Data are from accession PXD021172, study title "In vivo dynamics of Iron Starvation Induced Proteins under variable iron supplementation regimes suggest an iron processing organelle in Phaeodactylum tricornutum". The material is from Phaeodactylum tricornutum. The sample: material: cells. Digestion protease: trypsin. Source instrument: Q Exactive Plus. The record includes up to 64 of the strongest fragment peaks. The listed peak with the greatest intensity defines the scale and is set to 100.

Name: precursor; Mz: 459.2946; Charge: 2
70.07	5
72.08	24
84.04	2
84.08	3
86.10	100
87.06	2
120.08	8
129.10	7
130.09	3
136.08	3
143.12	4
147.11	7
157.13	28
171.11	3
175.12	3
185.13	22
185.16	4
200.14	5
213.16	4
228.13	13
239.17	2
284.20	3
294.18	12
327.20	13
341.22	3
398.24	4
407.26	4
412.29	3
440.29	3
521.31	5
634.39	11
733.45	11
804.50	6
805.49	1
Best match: LAVLNIFK
Confidence: 99%
Other contenders: none found
Chemical formula: C45H76N10O10; Precursor mass error: +0.1 ppm; Share of listed intensity explained: 94%; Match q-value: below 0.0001; Neutral mass: 916.575 Da; Order not fixed by the main ion series: none
Matched peaks: 72.08 imm V; 84.08 imm K-NH3; 86.10 imm L/I; 87.06 imm N; 120.08 imm F; 129.10 y1-H2O; 130.09 y1-NH3; 143.12 internal AV-CO; 147.11 y1; 157.13 a2; 171.11 internal AV; 185.13 b2; 185.16 internal VL-CO; 200.14 internal LN-CO; 213.16 internal VL; 228.13 internal LN; 284.20 b3; 294.18 y2; 327.20 internal VLN; 341.22 internal LNI; 398.24 internal AVLN; 407.26 y3; 440.29 internal VLNI; 521.31 y4; 634.39 y5; 733.45 y6; 804.50 y7